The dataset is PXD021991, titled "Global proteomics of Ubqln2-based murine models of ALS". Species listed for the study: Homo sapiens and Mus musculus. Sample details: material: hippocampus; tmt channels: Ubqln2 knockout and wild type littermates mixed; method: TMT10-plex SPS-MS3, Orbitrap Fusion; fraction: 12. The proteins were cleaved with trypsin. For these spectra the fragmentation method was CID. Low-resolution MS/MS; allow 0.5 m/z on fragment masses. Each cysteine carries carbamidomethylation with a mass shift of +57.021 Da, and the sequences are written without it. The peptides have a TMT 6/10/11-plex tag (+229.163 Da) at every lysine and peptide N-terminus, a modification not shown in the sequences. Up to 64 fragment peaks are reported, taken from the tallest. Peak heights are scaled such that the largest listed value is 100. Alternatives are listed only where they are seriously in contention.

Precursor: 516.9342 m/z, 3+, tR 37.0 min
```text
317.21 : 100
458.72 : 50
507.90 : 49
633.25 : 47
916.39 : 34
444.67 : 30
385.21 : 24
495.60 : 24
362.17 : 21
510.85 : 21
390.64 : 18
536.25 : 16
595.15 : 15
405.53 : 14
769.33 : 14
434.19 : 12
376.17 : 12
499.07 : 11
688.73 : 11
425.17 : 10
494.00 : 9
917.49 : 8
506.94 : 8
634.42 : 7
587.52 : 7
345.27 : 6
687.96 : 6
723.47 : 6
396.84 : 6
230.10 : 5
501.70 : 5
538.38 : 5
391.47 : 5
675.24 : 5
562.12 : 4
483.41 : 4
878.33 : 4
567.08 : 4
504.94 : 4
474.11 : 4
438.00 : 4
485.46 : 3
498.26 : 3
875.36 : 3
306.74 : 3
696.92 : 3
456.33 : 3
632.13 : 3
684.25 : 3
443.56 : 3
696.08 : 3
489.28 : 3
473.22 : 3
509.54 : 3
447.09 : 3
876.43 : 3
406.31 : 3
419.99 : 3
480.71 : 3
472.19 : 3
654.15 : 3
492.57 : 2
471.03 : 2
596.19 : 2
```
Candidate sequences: {"HEASDFPCK": "99%"}
Molecular formula: C62[13C]8H107N15[15N]2O20S | Theoretical neutral mass: 1547.7808 Da | Bonds covered: 4 of 8 | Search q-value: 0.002 | Stretches of unproven order: H1-D5
What each peak is:
```text
317.21 : 100 "y3 2+"
458.72 : 50 "b6 2+"
507.90 : 49 "none"
633.25 : 47 "y3"
916.39 : 34 "b6"
444.67 : 30 "none"
385.21 : 24 "b5 2+"
495.60 : 24 "none"
362.17 : 21 "none"
510.85 : 21 "precursor-H2O 3+"
390.64 : 18 "y4 2+"
536.25 : 16 "y2"
595.15 : 15 "none"
405.53 : 14 "none"
769.33 : 14 "b5"
434.19 : 12 "none"
376.17 : 12 "y1"
499.07 : 11 "none"
688.73 : 11 "none"
425.17 : 10 "none"
494.00 : 9 "none"
917.49 : 8 "b6 isotope"
506.94 : 8 "none"
634.42 : 7 "y3 isotope"
587.52 : 7 "none"
345.27 : 6 "none"
687.96 : 6 "none"
723.47 : 6 "none"
396.84 : 6 "none"
230.10 : 5 "none"
501.70 : 5 "none"
538.38 : 5 "none"
391.47 : 5 "none"
675.24 : 5 "none"
562.12 : 4 "none"
483.41 : 4 "none"
878.33 : 4 "none"
567.08 : 4 "none"
504.94 : 4 "none"
474.11 : 4 "none"
438.00 : 4 "none"
485.46 : 3 "none"
498.26 : 3 "none"
875.36 : 3 "none"
306.74 : 3 "none"
696.92 : 3 "none"
456.33 : 3 "none"
632.13 : 3 "none"
684.25 : 3 "none"
443.56 : 3 "none"
696.08 : 3 "none"
489.28 : 3 "none"
473.22 : 3 "none"
509.54 : 3 "none"
447.09 : 3 "none"
876.43 : 3 "none"
406.31 : 3 "none"
419.99 : 3 "none"
480.71 : 3 "none"
472.19 : 3 "none"
654.15 : 3 "none"
492.57 : 2 "none"
471.03 : 2 "none"
596.19 : 2 "none"
```